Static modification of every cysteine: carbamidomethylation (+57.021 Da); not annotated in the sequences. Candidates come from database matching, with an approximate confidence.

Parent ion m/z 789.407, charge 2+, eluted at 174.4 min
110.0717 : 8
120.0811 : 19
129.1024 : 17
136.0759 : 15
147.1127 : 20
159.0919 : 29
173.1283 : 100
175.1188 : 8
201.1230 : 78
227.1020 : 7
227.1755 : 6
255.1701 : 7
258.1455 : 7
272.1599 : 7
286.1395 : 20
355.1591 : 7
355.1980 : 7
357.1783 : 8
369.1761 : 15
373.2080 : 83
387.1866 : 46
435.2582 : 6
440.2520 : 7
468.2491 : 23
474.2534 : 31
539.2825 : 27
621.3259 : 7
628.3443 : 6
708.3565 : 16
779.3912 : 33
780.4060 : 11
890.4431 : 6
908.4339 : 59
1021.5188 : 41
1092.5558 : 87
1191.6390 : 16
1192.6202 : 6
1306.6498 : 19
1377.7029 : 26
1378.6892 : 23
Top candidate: SIADVAIEASFTPEK
Match probability: 99%
Close rivals: -
Modified residues: none
Molecular formula: C70H112N16O25
Theoretical neutral mass: 1576.7985 Da
Share of listed intensity explained: 82%
Bonds covered: 12 of 14
Protein match: Integrin alpha-2 (ITGA2, P17301)
Taxon: Homo sapiens
Precursor neutral mass: 1576.799 Da
Stretches of unproven order: S1-I2, P13-E14
Peaks accounted for: 173.1283 (a2) | 1092.5558 (y10) | 373.2080 (y3) | 201.1230 (b2) | 908.4339 (y8) | 387.1866 (b4) | 1021.5188 (y9) | 779.3912 (y7) | 474.2534 (y4) | 539.2825 (b6-H2O) | 468.2491 (b5-H2O) | 286.1395 (int(ADV)) | 147.1127 (y1) | 120.0811 (imm F) | 1306.6498 (y12) | 129.1024 (y1-H2O) | 708.3565 (y6) | 369.1761 (b4-H2O) | 780.4060 (prec-H2O++) | 357.1783 (int(ADVA)) | 227.1020 (int(PE)) | 272.1599 (b3) | 621.3259 (y5) | 355.1980 (y3-H2O) | 258.1455 (y2-H2O)

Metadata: Species of origin: Homo sapiens. Sample conditions: material: peripheral blood mononuclear cell nuclear extract; treatment: none (nuclear proteome); extract: nuclear extract, FASP digest; method: label-free, SAX fractionation; fraction: SAX pH 6. Spectra were acquired by HCD fragmentation.